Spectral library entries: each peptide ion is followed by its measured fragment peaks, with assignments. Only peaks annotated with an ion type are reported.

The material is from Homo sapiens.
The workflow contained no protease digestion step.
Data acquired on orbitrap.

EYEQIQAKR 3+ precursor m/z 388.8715
m/z:136.076, abundance:999, ann:Imm-Y
m/z:175.120, abundance:456, ann:y1
m/z:214.156, abundance:40, ann:int. QI-CO
m/z:240.099, abundance:362, ann:int. EQ-H2O
m/z:242.151, abundance:52, ann:int. QI
m/z:258.109, abundance:94, ann:int. EQ
m/z:265.119, abundance:156, ann:a2
m/z:275.104, abundance:52, ann:b2-H2O
m/z:286.186, abundance:67, ann:y2-NH3
m/z:303.215, abundance:108, ann:y2
m/z:374.252, abundance:345, ann:y3
m/z:484.301, abundance:51, ann:y4-H2O
m/z:485.285, abundance:334, ann:y4-NH3
m/z:502.311, abundance:570, ann:y4
m/z:598.369, abundance:40, ann:y5-NH3
m/z:615.396, abundance:457, ann:y5
m/z:726.427, abundance:314, ann:y6-NH3
m/z:743.455, abundance:68, ann:y6
m/z:854.489, abundance:207, ann:y7-H2O
Estimated confidence: 0.99

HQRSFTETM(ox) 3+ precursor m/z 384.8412
m/z:120.081, abundance:275, ann:Imm-F
m/z:166.054, abundance:497, ann:y1
m/z:203.103, abundance:92, ann:b3-NH3++
m/z:249.101, abundance:95, ann:b2-NH3
m/z:255.133, abundance:140, ann:b4++
m/z:266.126, abundance:114, ann:b2
m/z:394.232, abundance:61, ann:a3
m/z:422.228, abundance:117, ann:b3
m/z:492.233, abundance:59, ann:b4-NH3
m/z:519.271, abundance:63, ann:int. QRSF
m/z:628.333, abundance:999, ann:a5
m/z:656.329, abundance:627, ann:b5
m/z:729.383, abundance:527, ann:a6
m/z:739.366, abundance:923, ann:b6-H2O
m/z:757.374, abundance:729, ann:b6
m/z:858.425, abundance:508, ann:a7
m/z:868.409, abundance:183, ann:b7-H2O
m/z:886.420, abundance:600, ann:b7
m/z:969.457, abundance:280, ann:b8-H2O
Estimated confidence: 0.99

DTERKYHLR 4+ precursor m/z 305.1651
m/z:136.076, abundance:972, ann:Imm-Y
m/z:175.119, abundance:740, ann:y1
m/z:189.088, abundance:89, ann:a2
m/z:288.204, abundance:820, ann:y2
m/z:414.247, abundance:60, ann:int. ERK
m/z:425.263, abundance:999, ann:y3
m/z:436.765, abundance:81, ann:y6++
m/z:515.296, abundance:65, ann:int. TERK
m/z:588.328, abundance:123, ann:y4
m/z:716.423, abundance:38, ann:y5
m/z:855.496, abundance:124, ann:y6-NH3
m/z:872.525, abundance:280, ann:y6
m/z:983.555, abundance:734, ann:y7-H2O
m/z:1001.564, abundance:866, ann:y7
Estimated confidence: 0.99

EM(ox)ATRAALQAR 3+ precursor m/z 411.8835
m/z:158.093, abundance:47, ann:y1-NH3
m/z:175.119, abundance:138, ann:y1
m/z:213.088, abundance:22, ann:b2-CH4SO
m/z:229.130, abundance:23, ann:y2-NH3
m/z:246.157, abundance:72, ann:y2
m/z:259.075, abundance:85, ann:b2-H2O
m/z:329.194, abundance:25, ann:int. ATR
m/z:357.189, abundance:53, ann:y3-NH3
m/z:374.215, abundance:145, ann:y3
m/z:435.252, abundance:21, ann:y8-NH3++
m/z:487.300, abundance:117, ann:y4
m/z:558.338, abundance:80, ann:y5
m/z:587.262, abundance:68, ann:b5-H2O
m/z:629.375, abundance:136, ann:y6
m/z:658.299, abundance:33, ann:b6-H2O
m/z:729.338, abundance:34, ann:b7-H2O
m/z:768.450, abundance:94, ann:y7-NH3
m/z:785.475, abundance:73, ann:y7
m/z:886.523, abundance:193, ann:y8
m/z:939.548, abundance:100, ann:y9-H2O
m/z:957.560, abundance:999, ann:y9
m/z:1040.598, abundance:211, ann:y10-CH4SO
m/z:1104.593, abundance:22, ann:y10
Estimated confidence: 0.99